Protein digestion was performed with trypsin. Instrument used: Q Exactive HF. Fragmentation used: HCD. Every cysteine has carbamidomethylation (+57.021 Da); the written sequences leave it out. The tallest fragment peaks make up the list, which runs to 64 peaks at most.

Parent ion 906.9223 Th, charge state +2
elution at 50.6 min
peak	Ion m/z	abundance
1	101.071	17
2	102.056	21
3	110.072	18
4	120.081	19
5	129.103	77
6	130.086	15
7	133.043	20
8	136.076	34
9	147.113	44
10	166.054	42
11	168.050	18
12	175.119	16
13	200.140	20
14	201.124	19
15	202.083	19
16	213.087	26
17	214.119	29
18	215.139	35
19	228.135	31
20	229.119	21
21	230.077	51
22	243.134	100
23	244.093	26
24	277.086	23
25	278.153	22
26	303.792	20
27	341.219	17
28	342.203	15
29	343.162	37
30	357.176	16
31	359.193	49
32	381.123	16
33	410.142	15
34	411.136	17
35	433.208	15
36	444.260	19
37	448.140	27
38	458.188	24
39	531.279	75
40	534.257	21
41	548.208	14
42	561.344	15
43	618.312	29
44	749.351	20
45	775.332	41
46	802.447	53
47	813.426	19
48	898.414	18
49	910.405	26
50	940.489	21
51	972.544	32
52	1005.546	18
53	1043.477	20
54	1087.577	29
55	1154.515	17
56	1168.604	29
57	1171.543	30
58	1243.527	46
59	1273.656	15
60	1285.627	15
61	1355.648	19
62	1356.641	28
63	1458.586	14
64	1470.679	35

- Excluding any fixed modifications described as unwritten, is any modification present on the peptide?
  Nope.

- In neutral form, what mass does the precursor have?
  The m/z less the proton mass (1.00728), all multiplied by 2, is 1811.830 Da.

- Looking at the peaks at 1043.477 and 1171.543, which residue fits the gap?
  Difference 128.066, in line with glutamine (Q) (residue mass 128.059).

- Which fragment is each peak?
  147.113 -> y1 +K; 278.153 -> y2 +M; 561.344 -> y5 +GLL; 813.426 -> y7 +HD; 1043.477 -> y9 +DD; 1171.543 -> y10 +Q; 1470.679 -> y13 +DAL; 230.077 -> b2 +ND; 343.162 -> b3 +L; 458.188 -> b4 +D; 129.103 -> y1-H2O; 130.086 -> y1-NH3; 1154.515 -> y10-NH3; 202.083 -> a2; 898.414 -> prec-NH3²⁺; 357.176 -> int. LQD; 101.071 -> immonium Q; 110.072 -> immonium H

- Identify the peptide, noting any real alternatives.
  NDLDALQDDHDGLLMK
Confidence in the match: fairly high